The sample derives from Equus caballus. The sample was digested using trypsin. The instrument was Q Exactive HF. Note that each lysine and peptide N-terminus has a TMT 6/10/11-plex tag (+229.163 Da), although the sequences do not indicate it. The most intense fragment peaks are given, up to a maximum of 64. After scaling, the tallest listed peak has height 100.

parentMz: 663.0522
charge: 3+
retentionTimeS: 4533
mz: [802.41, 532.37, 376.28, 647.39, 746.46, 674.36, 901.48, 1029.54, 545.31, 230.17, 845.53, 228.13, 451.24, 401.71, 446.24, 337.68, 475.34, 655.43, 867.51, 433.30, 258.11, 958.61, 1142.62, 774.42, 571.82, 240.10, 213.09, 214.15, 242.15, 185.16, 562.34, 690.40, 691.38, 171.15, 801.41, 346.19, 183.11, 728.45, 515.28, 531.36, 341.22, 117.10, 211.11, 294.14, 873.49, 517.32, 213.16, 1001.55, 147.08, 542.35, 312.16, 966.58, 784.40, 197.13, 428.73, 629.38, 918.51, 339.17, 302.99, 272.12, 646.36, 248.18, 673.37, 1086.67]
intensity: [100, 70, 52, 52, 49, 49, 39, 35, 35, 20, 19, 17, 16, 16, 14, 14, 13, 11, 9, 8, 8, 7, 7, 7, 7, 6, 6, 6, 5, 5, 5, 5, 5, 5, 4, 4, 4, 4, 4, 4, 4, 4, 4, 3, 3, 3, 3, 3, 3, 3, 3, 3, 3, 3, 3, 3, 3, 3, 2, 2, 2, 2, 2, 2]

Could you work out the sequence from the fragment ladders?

A neutral mass of 1986.135 Da follows from the precursor at m/z 663.0522 with charge 3+.

y ladder from the C-terminus, baseline water + proton = 19.018:
y1 376.28: +357.26 = K(+229.16)
y2 475.34: +99.06 = V
y3 532.37: +57.03 = G
y4 647.39: +115.02 = D
y5 746.46: +99.07 = V
y6 845.53: +99.07 = V
y7 958.61: +113.08 = L/I
y8 1086.67: +128.06 = Q
Beyond the last y ion, up to the whole peptide (MH+): 900.47 = a gap that this step does not resolve

b ladder as read from the N-terminus, with a proton (1.007) as the base:
b2 446.24: +445.23 = a gap consistent with D + T, or E + S, after taking off the terminal +229.16
b3 545.31: +99.07 = V
b4 674.36: +129.05 = E
b5 802.41: +128.05 = Q
b6 901.48: +99.07 = V
b7 1029.54: +128.06 = Q
b8 1142.62: +113.08 = L/I

Partial sequence: [445.23 Da]VEQVQLVVDGVK. I and L are not distinguished.

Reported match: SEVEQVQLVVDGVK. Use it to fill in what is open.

The gap of 445.23 is [+229.1629]-SE, calculated 445.238.
The peptide's calculated mass is 1986.140 Da.

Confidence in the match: confident
Peak identities: int LV-CO = 185.16, int LV = 213.16, int QL-CO = 214.15, int QV = 228.13, whole tag = 230.17, int EQ-H2O = 240.10, int QL = 242.15, int EQ = 258.11, int VDG = 272.12, int VQL = 341.22, y1 = 376.28, b2 = 446.24, y2 = 475.34, a3 = 517.32, y3 = 532.37, b3 = 545.31, y4-H2O = 629.38, a4 = 646.36, y4 = 647.39, b4 = 674.36, y5-H2O = 728.45, y5 = 746.46, a5 = 774.42, b5-H2O = 784.40, b5 = 802.41, y6 = 845.53, a6 = 873.49, b6 = 901.48, y7 = 958.61, a7 = 1001.55, b7 = 1029.54, y8 = 1086.67, b8 = 1142.62